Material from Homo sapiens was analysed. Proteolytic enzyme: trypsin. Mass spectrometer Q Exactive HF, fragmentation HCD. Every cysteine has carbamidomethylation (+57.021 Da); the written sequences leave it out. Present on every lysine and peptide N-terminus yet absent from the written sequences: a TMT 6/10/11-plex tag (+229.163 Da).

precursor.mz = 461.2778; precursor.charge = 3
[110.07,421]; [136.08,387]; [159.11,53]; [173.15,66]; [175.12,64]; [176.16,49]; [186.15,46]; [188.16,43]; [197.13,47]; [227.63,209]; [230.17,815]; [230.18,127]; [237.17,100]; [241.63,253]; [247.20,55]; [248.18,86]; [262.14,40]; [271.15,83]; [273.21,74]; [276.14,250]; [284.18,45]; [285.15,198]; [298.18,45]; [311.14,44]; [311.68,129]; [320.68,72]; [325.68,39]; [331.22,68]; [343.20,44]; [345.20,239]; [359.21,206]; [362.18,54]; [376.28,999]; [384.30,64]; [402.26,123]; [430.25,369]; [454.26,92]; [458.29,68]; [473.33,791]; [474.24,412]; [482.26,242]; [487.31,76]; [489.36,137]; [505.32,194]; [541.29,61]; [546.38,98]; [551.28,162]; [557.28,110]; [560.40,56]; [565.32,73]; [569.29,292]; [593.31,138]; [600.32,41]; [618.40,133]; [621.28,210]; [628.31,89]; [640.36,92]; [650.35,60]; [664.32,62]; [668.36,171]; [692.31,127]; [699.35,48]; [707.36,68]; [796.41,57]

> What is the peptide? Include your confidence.
DHSVQLPK
Confidence: 99%
Lower-ranked matches: none close

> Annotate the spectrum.
376.28	y1
230.17	cleaved tag
473.33	y2
110.07	imm. H
569.29	b3
241.63	b2++
276.14	b3-H2O++
482.26	b2
345.20	b1
285.15	b3++
668.36	b4
551.28	b3-H2O
237.17	y2++
454.26	a2
640.36	a4
541.29	a3
650.35	b4-H2O
796.41	b5
325.68	b4-H2O++

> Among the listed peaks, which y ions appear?
y1 and y2.

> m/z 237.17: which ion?
m/z 237.17 is due to y2++, that is, the last 2 residues (PK), charge 2+.

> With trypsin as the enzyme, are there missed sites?
No missed cleavages.